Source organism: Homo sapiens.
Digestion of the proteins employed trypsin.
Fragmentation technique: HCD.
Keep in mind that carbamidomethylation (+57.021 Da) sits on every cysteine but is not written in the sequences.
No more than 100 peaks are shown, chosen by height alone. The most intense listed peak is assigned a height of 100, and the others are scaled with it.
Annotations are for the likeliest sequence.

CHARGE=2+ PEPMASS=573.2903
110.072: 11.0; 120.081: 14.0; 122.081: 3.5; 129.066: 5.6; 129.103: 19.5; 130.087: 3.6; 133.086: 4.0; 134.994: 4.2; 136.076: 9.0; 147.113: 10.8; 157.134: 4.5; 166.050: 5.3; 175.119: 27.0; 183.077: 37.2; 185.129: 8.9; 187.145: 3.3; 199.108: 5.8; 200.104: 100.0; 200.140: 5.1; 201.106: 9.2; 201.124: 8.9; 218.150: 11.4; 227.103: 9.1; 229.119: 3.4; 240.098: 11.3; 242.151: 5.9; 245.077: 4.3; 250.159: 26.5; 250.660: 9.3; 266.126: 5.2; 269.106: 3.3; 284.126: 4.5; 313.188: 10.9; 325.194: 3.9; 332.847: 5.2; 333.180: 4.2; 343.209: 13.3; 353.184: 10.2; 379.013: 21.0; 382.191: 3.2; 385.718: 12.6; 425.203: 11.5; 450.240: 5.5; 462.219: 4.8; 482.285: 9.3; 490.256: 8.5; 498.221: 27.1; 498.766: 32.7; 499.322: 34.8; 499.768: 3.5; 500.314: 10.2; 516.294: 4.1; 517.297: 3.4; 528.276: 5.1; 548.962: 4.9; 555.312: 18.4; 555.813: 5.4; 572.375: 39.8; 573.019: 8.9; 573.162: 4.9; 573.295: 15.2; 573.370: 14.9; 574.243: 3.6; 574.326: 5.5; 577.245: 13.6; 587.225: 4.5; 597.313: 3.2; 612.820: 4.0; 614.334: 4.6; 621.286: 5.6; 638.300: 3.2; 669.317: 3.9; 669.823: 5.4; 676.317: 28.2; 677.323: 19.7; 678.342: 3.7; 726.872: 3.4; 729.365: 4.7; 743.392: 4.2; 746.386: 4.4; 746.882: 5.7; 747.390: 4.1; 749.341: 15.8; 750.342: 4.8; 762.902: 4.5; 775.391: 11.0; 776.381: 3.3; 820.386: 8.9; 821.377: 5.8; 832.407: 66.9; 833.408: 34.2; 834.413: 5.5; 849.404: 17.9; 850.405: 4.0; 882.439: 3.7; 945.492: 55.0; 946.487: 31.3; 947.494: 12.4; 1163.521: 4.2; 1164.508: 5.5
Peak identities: 147.113 y1, 218.150 y2, 462.219 y4, 577.245 y5, 676.317 y6, 775.391 y7, 832.407 y8, 945.492 y9, 200.104 b2, 313.188 b3, 129.103 y1-H2O, 130.087 y1-NH3, 200.140 y2-H2O, 201.124 y2-NH3, 528.276 y10-H2O++, 183.077 b2-NH3, 353.184 b4-NH3, 201.106 b2 isotope, 677.323 y6 isotope, 833.408 y8 isotope, 834.413 y8 2nd isotope, 946.487 y9 isotope, 947.494 y9 2nd isotope
Peptide: AQIGVVDDEAK as its M+1 isotope (90%)
Chemical formula: C48H81N13O19 | Bond coverage: 8 of 10 | Observed mass: 1144.566 Da (M+1 peak) | Residues whose order the peaks leave open: A1-Q2, D8-E9